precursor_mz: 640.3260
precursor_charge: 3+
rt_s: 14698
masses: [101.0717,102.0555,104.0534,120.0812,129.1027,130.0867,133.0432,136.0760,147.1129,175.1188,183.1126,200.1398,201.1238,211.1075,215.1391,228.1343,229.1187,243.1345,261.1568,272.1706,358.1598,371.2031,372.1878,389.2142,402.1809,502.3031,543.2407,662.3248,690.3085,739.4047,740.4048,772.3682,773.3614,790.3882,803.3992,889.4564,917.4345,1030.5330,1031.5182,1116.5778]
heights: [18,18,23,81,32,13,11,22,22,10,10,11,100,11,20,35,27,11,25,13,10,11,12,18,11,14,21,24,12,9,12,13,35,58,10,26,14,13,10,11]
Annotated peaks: 147.1129 is y1 +K; 261.1568 is y2 +N; 389.2142 is y3 +Q; 502.3031 is y4 +I; 662.3248 is y5 +C[Carbamidomethyl]; 790.3882 is y6 +Q; 889.4564 is y7 +V; 1116.5778 is y9 +NL; 229.1187 is b2 +DL; 358.1598 is b3 +E; 543.2407 is b5 +NA; 690.3085 is b6 +F; 803.3992 is b7 +L; 917.4345 is b8 +N; 1030.5330 is b9 +L; 129.1027 is y1-H2O; 130.0867 is y1-NH3; 371.2031 is y3-H2O; 372.1878 is y3-NH3; 773.3614 is y6-NH3; 211.1075 is b2-H2O; 201.1238 is a2; 200.1398 is internal-LN-CO; 215.1391 is internal-LE-CO; 228.1343 is internal-LN; 243.1345 is internal-LE; 402.1809 is internal-QC[Carbamidomethyl]I; 101.0717 is imm(Q); 102.0555 is imm(E); 120.0812 is imm(F); 133.0432 is imm(C(cam))
Plausible peptides:
1. DLENAFLNLVQC[Carbamidomethyl]IQNK (prob. 0.99)
Modifications: carbamidomethylation on C12
Molecular formula: C83H135N23O27S
Mass error: -3.0 ppm
Bonds covered: 13 of 15
Source protein: Annexin A2 (ANXA2, P07355)
Position in protein: 251-266
Neutral mass: 1917.956 Da

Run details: The specimen is from Homo sapiens. Sample conditions: material: cells; extract: HLA class I bound peptides (immunoprecipitation); fraction: SCX fraction 2. Fragmented by HCD.